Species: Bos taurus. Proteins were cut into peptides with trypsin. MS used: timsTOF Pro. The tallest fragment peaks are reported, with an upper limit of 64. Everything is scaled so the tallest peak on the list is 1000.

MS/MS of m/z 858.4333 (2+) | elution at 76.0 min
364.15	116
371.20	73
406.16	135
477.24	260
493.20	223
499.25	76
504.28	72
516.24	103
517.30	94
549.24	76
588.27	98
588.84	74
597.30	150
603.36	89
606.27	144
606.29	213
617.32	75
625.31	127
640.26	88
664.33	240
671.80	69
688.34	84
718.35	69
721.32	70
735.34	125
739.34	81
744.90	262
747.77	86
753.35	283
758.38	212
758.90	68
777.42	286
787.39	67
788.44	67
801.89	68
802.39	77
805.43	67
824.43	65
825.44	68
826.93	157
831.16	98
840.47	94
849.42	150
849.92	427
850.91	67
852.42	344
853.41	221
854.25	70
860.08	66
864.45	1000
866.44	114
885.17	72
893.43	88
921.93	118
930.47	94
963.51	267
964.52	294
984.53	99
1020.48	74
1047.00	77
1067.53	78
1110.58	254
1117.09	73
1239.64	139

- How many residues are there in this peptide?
  Residues: 14.

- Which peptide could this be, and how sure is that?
  ISFEEFVSLM(+15.99)QELK, 99%

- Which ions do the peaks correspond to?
  int. SFE = 364.15 | int. FEE = 406.16 | b_4 = 477.24 | int. SFEE = 493.20 | y_4 = 517.30 | b_5-H2O = 588.27 | b_5 = 606.27 | y_5 = 664.33 | b_6-H2O = 735.34 | b_6 = 753.35 | y_12^2 = 758.38 | y_6 = 777.42 | y_13^2 = 801.89 | y_13^2 isotope = 802.39 | precursor-H2O^2 = 849.42 | precursor-NH3^2 = 849.92 | b_7 = 852.42 | y_7 = 864.45 | y_8 = 963.51 | y_8 isotope = 964.52 | y_9 = 1110.58 | y_10 = 1239.64

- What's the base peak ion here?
  Peak at m/z 864.45, assigned y_7: the last 7 residues (SLMQELK), charge 1+.

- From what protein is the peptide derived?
  Plastin-1 (PLS1, A6H742), residues 71 to 84.